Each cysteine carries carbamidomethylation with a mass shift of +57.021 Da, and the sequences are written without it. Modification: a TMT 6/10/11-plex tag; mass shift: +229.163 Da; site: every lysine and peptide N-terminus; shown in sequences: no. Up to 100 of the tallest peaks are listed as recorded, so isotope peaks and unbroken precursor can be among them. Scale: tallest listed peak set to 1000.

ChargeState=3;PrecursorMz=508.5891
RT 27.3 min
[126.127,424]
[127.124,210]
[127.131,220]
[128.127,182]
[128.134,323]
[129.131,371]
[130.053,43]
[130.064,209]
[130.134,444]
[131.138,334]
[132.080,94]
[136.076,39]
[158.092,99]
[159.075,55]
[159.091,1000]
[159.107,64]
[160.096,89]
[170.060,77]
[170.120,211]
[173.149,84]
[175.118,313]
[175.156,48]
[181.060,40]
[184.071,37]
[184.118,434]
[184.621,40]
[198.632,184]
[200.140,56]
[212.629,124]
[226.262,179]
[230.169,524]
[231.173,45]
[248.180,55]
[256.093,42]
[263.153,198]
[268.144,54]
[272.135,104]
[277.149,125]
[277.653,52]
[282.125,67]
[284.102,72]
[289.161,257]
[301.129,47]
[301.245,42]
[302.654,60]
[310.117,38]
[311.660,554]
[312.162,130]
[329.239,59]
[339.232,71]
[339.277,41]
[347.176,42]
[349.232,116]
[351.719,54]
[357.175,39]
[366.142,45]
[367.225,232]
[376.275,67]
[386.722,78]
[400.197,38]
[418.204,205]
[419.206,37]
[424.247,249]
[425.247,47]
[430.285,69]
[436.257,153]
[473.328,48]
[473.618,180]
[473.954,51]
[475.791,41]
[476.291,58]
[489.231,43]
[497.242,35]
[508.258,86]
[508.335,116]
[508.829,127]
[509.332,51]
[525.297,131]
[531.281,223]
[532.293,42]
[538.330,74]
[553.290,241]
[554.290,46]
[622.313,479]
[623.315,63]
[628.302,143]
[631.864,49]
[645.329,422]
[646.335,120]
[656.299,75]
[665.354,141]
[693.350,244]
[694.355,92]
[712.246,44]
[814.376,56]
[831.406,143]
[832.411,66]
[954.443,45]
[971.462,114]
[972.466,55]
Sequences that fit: {"HGES(-18.01)AWNLENR": "90%"}
Mods: dehydration on S4 | Formula: C63[13C]4H99N20[15N]O20 | Calculated mass: 1522.7480 Da | Precursor error: -1.6 ppm | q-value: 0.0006 | Organism: Homo sapiens | Precursor neutral mass: 1522.745 Da | Order not shown by the fragments: none
Annotation: 175.118: y1; 289.161: y2; 418.204: y3; 531.281: y4; 645.329: y5; 831.406: y6; 971.462: y8; 367.225: b1; 184.118: b1(2+); 424.247: b2; 212.629: b2(2+); 553.290: b3; 277.149: b3(2+); 622.313: b4; 311.660: b4(2+); 693.350: b5; 347.176: b5(2+); 497.242: b7(2+); 158.092: y1-17; 272.135: y2-17; 400.197: y3-18; 628.302: y5-17; 814.376: y6-17; 954.443: y8-17; 268.144: b3-18(2+); 302.654: b4-18(2+); 339.232: a1; 525.297: a3; 665.354: a5; 256.093: GES(-18.01) internal; 301.129: WN internal; 357.175: NLE internal; 159.091: W immonium; 230.169: intact tag; 126.127: tag reporter; 127.124: tag reporter; 127.131: tag reporter; 128.127: tag reporter; 128.134: tag reporter; 129.131: tag reporter; 130.134: tag reporter; 131.138: tag reporter; 160.096: W immonium iso1; 184.621: b1(2+) iso1; 231.173: intact tag iso1; 277.653: b3(2+) iso1; 312.162: b4(2+) iso1; 419.206: y3 iso1; 425.247: b2 iso1; 554.290: b3 iso1; 623.315: b4 iso1; 646.335: y5 iso1; 694.355: b5 iso1; 832.411: y6 iso1; 972.466: y8 iso1

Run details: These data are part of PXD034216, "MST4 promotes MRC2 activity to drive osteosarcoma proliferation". Taxon: Homo sapiens. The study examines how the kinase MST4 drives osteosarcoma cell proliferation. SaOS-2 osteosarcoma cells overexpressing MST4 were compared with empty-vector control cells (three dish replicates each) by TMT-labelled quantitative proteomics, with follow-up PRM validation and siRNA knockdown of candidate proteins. The sample: strain: SaOS-2; material: osteosarcoma cells; tmt mix: MST4 overexpression and empty vector control, three replicates each. Protein cleavage by trypsin. Acquired on Orbitrap Fusion with HCD.